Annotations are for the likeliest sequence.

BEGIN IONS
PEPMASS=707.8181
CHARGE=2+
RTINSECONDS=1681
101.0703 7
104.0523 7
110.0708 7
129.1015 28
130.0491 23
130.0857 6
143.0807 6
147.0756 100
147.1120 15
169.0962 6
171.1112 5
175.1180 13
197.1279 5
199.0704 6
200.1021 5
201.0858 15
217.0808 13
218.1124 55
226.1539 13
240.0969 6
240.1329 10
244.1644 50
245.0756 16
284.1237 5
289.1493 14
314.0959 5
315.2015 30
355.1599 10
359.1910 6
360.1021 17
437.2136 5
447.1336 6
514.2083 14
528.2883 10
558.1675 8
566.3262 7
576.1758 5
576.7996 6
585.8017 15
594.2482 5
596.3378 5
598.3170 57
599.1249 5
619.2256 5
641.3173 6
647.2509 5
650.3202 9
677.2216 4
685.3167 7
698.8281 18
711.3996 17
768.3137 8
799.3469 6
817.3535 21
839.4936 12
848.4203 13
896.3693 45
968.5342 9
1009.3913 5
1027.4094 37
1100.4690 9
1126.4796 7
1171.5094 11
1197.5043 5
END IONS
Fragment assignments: y1 +Q = 147.0756 | y2 +A = 218.1124 | y3 +A = 289.1493 | b4 = 437.2136 | b7 +SED = 768.3137 | b9 +GA = 896.3693 | b10 +M = 1027.4094 | b10++ = 514.2083 | b11 +V = 1126.4796 | b12 +A = 1197.5043 | y1-NH3 = 130.0491 | y2-H2O = 200.1021 | y2-NH3 = 201.0858 | b10-H2O = 1009.3913 | immonium Q = 101.0703 | immonium M = 104.0523 | immonium H = 110.0708
Suggested sequence: VEAHSEDGAMVAAQ, confident, 99%
Theoretical neutral mass: 1413.6194 Da
Precursor mass error: +1.6 ppm
Specificity: one end was not made by the enzyme
Stretches of unproven order: V1-H4, S5-D7, G8-A9

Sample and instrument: Recorded for this sample: organism: Aurantiochytrium limacinum; strain: ATCC MYA-1381. Peptides were generated by digestion with trypsin. The instrument was Orbitrap Fusion Lumos, and the fragmentation method was HCD.